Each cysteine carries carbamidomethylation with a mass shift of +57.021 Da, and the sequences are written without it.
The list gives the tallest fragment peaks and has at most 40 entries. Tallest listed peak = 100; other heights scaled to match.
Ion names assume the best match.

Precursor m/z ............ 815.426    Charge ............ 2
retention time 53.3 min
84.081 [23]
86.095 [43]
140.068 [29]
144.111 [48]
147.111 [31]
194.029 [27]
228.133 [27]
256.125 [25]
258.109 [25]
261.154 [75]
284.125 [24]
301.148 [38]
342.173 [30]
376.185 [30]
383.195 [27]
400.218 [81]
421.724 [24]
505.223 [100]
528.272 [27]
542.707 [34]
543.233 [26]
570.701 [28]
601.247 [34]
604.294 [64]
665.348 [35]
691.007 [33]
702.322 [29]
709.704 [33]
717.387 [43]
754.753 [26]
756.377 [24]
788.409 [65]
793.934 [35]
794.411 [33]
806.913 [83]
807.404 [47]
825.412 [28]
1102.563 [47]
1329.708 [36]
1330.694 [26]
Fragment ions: y1 +K = 147.11 | y2 +N = 261.15 | y3 +D = 376.19 | y4 +E = 505.22 | y5 +V = 604.29 | y6 +L = 717.39 | y7 +A = 788.41 | y10 +NSL = 1102.56 | y12 +VQ = 1329.71 | y12++ = 665.35 | b2 +K(+43.01)E = 301.15 | b3 +V = 400.22 | b4 +Q = 528.27 | b7++ +NSL = 421.72 | b2-NH3 = 284.13 | b3-NH3 = 383.20 | b7-NH3 = 825.41 | a1 = 144.11 | parent-NH3++ = 806.91 | internal VQ = 228.13 | internal VQN = 342.17 | immonium K-NH3 = 84.08 | immonium L/I = 86.10
Rank 1: K(+43.01)EVQNSLALVEDNK (85%); or none of these (15%)
Matched intensity: 67% | Protein: PGF-CTERM sorting domain-containing protein (HFX_2459, I3R7D4) | Neutral mass: 1628.837 Da

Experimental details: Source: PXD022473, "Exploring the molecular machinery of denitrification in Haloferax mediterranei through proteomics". The sample derives from Haloferax mediterranei ATCC 33500. Membrane pellet solubilised with Triton X-100, enriched by DEAE-Sepharose then Q-Sepharose; TCA precipitation, reduction, alkylation, trypsin in-solution digestion, C18 desalting; Agilent 1290 LC with AdvanceBio peptide mapping column, 6550 QTOF, positive ESI, Auto MS/MS top 20. The sample: strain: R-4 (ATCC 33500); material: membrane fraction (detergent micelles); genotype: wild type; treatment: anaerobic with 50 mM nitrate (denitrifying); time: 6 days anaerobic incubation; medium: 20% salt water with 0.5% yeast extract; extract: Triton X-100 solubilised membrane proteins; method: reversed-phase peptide LC, positive ESI QTOF, Auto MS/MS. Digestion: trypsin. The fragmentation method was CID.